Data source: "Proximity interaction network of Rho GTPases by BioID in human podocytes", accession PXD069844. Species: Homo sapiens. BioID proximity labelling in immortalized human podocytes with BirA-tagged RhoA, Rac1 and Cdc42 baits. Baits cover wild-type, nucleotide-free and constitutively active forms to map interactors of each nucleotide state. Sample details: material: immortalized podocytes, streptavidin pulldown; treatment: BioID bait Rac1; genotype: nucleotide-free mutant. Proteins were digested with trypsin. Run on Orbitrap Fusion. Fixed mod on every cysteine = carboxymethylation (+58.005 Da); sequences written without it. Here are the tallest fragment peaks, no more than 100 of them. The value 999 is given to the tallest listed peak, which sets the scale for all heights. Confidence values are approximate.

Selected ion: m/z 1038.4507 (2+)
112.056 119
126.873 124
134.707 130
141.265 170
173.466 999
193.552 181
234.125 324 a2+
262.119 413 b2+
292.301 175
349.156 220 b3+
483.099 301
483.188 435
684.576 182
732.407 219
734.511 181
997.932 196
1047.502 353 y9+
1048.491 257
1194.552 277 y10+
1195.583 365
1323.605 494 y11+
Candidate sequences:
1) NFSCGSVEFDEADLESLR, 90%
Modified residues: only the fixed ones
Error: +3.8 ppm
Matched intensity: 34%
Backbone bonds with an ion: 5 of 17
Protein match: Pleckstrin homology-like domain family B member 2 (PHLDB2, Q86SQ0)
Location: 382-399
Order not shown by the fragments: N1-F2, C4-V7, D10-R18